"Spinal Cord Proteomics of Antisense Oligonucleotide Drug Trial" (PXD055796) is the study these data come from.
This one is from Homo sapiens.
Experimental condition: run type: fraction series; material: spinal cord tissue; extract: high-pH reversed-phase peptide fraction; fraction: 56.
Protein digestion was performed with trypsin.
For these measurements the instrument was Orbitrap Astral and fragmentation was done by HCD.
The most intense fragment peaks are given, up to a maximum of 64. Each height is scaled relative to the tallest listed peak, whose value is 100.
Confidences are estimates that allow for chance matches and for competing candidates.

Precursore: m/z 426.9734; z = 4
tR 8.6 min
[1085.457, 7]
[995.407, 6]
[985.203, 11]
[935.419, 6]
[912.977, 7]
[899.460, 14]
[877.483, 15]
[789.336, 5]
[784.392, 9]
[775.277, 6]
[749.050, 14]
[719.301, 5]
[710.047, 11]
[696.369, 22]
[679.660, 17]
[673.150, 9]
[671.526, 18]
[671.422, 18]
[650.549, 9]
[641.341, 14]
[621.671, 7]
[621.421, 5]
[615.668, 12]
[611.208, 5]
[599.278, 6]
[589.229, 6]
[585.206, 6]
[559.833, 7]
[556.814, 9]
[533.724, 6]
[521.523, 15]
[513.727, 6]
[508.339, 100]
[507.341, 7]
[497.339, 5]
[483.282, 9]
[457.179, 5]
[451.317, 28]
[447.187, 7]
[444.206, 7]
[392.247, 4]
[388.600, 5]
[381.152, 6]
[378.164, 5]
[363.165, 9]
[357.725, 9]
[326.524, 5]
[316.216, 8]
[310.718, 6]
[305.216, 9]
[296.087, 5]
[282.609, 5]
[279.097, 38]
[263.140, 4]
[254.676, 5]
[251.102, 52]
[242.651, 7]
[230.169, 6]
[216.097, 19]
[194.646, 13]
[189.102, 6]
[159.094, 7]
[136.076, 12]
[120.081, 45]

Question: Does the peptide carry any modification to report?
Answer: Yep: a TMTpro tag on K13.

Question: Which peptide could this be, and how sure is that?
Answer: DYVSQFEGSALGK[+304.2071], 0.99

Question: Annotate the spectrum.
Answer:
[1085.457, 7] none
[995.407, 6] b9-H2O
[985.203, 11] none
[935.419, 6] none
[912.977, 7] none
[899.460, 14] none
[877.483, 15] none
[789.336, 5] none
[784.392, 9] none
[775.277, 6] none
[749.050, 14] none
[719.301, 5] none
[710.047, 11] none
[696.369, 22] none
[679.660, 17] none
[673.150, 9] none
[671.526, 18] none
[671.422, 18] none
[650.549, 9] none
[641.341, 14] none
[621.671, 7] none
[621.421, 5] y3
[615.668, 12] none
[611.208, 5] none
[599.278, 6] none
[589.229, 6] none
[585.206, 6] none
[559.833, 7] none
[556.814, 9] y8^2
[533.724, 6] none
[521.523, 15] none
[513.727, 6] none
[508.339, 100] y2
[507.341, 7] none
[497.339, 5] none
[483.282, 9] y7^2
[457.179, 5] none
[451.317, 28] y1
[447.187, 7] b4-H2O
[444.206, 7] none
[392.247, 4] none
[388.600, 5] none
[381.152, 6] none
[378.164, 5] b3
[363.165, 9] int(SQF)
[357.725, 9] none
[326.524, 5] none
[316.216, 8] none
[310.718, 6] none
[305.216, 9] tag ion
[296.087, 5] none
[282.609, 5] none
[279.097, 38] b2
[263.140, 4] int(YV)
[254.676, 5] y2^2
[251.102, 52] a2
[242.651, 7] none
[230.169, 6] none
[216.097, 19] int(SQ)
[194.646, 13] none
[189.102, 6] none
[159.094, 7] none
[136.076, 12] immonium Y
[120.081, 45] immonium F

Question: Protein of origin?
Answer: Apolipoprotein A-I (APOA1, P02647), residues 52 to 64.

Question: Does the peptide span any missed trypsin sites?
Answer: No missed cleavages.

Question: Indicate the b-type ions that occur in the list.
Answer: b2 and b3.